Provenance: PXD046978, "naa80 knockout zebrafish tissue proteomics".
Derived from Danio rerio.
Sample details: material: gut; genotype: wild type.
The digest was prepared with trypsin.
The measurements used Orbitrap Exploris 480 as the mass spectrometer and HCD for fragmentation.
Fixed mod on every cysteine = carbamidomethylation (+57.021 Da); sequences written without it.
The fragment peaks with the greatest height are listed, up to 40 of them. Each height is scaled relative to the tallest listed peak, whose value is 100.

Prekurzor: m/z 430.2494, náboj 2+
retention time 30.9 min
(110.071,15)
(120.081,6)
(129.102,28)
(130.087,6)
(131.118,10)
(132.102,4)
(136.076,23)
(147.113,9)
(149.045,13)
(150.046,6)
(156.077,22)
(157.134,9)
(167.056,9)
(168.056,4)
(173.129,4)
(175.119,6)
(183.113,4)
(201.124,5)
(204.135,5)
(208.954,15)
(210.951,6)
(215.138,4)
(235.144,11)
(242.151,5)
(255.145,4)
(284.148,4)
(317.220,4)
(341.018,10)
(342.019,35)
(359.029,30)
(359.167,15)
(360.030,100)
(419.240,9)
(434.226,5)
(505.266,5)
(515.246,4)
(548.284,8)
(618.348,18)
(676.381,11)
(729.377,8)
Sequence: LQLATGEK, 0.90
PTMs: none | Chemical formula: C37H66N10O13 | Theoretical neutral mass: 858.4811 Da | Backbone bonds with an ion: 4 of 7 | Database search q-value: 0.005 | From protein: Peptidyl-prolyl cis-trans isomerase (ppib, Q6PBW4) | Location: 77-84 | Protein's organism: Danio rerio
Assigned peaks: 129.102 y1-H2O; 130.087 y1-NH3; 147.113 y1; 242.151 b2; 434.226 y4; 505.266 y5; 618.348 y6; 729.377 y7-NH3